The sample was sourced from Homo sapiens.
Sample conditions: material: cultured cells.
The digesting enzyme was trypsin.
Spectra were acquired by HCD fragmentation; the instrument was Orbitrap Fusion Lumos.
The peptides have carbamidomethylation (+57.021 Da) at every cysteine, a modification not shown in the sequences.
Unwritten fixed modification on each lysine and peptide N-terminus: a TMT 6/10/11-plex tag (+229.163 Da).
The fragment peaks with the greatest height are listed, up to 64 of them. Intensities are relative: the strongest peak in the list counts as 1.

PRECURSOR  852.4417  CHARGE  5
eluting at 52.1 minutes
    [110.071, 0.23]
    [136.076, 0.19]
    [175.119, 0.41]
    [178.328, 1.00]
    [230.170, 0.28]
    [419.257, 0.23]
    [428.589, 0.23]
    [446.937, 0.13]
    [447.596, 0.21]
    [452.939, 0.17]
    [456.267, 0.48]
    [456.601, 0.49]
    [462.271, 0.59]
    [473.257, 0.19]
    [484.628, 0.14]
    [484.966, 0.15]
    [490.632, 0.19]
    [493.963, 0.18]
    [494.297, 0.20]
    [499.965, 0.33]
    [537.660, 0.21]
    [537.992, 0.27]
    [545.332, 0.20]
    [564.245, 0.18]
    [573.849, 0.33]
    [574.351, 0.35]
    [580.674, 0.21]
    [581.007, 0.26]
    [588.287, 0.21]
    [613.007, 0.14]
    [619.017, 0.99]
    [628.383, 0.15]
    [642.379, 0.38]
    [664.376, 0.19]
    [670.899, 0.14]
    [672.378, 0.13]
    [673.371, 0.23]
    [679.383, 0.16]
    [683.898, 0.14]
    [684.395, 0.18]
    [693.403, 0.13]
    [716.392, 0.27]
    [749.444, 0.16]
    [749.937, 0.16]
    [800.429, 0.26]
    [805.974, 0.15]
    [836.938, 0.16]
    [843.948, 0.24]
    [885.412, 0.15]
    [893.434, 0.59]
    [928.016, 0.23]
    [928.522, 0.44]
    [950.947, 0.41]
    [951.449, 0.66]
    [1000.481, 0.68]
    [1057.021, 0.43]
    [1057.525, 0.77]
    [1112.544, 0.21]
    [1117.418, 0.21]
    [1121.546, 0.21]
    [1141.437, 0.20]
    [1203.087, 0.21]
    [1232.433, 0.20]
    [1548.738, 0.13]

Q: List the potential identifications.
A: KTATQTGHTLLEDYQIVDNSQRENQEGAANVNVR, 99%

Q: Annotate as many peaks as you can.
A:
619.017 → b13³⁺
1057.525 → y19²⁺ M+1
1000.481 → y18²⁺
951.449 → y17²⁺ M+1
893.434 → y16²⁺
462.271 → b9³⁺
928.522 → b13²⁺ M+1
1057.021 → y19²⁺
950.947 → y17²⁺
175.119 → y1
642.379 → b8²⁺
574.351 → b7²⁺ M+1
573.849 → b7²⁺
499.965 → b10³⁺
230.170 → cleaved tag
537.992 → b11³⁺ M+1
581.007 → b12³⁺ M+1
673.371 → b14³⁺
928.016 → b13²⁺
428.589 → b8³⁺
110.071 → immonium H
580.674 → b12³⁺
1112.544 → y20-NH3²⁺
537.660 → b11³⁺
136.076 → immonium Y
684.395 → b9-H2O²⁺ M+1
749.444 → b10²⁺
683.898 → b9-H2O²⁺
672.378 → y6

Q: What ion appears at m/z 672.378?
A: What appears at m/z 672.378 is y6, namely the last 6 residues (ANVNVR), charge 1+.

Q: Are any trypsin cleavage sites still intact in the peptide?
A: Cleavage was missed after K1 and R22, for a total of 2.

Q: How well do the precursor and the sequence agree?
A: The error is -1.4 ppm, given a calculated m/z of 852.4429.

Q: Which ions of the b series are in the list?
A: b7, b8, b9, b10, b11, b12, b13 and b14.